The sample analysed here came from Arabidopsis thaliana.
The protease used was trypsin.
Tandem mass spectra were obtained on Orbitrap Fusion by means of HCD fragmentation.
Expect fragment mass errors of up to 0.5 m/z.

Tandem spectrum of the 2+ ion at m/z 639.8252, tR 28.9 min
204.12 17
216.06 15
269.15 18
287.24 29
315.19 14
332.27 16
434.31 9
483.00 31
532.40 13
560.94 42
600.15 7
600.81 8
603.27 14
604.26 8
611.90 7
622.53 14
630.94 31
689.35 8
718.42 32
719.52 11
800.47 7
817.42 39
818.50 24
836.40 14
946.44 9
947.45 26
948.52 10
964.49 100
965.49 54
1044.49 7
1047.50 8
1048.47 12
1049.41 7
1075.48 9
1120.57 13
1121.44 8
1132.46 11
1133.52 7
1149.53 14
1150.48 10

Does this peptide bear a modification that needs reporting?
Negative.

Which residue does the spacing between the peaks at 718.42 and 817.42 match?
For a gap of 99.00, the match is valine (V), with residue mass 99.07.

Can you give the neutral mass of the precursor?
Computed: 1277.636 Da. Method: (m/z − 1.00728) × 2.

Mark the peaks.
- 204.12: y2
- 332.27: y4
- 603.27: y6
- 718.42: y7
- 817.42: y8
- 964.49: y9
- 483.00: y9 2+
- 532.40: y10 2+
- 1120.57: y11
- 560.94: y11 2+
- 216.06: b3
- 315.19: b4
- 947.45: b9
- 1075.48: b11
- 1132.46: b12
- 800.47: y8-NH3
- 946.44: y9-H2O
- 287.24: a4
- 434.31: a5
- 1047.50: a11
- 630.94: precursor-H2O 2+
- 719.52: y7 iso1
- 818.50: y8 iso1
- 948.52: b9 iso1
- 965.49: y9 iso1
- 1121.44: y11 iso1
- 1133.52: b12 iso1

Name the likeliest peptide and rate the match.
{"GTGVFVDRDGAGK": 0.99}

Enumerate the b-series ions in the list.
b3, b4, b9, b11 and b12.

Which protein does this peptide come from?
Glyceraldehyde-3-phosphate dehydrogenase GAPA2, chloroplastic (GAPA2, Q9LPW0), residues 161 to 173 (not unique: other genes encoding it, 1).

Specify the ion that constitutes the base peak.
It is y9 at m/z 964.49: the last 9 residues (FVDRDGAGK), charge 1+.

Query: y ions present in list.
y2, y4, y6, y7, y8, y9, y10 and y11.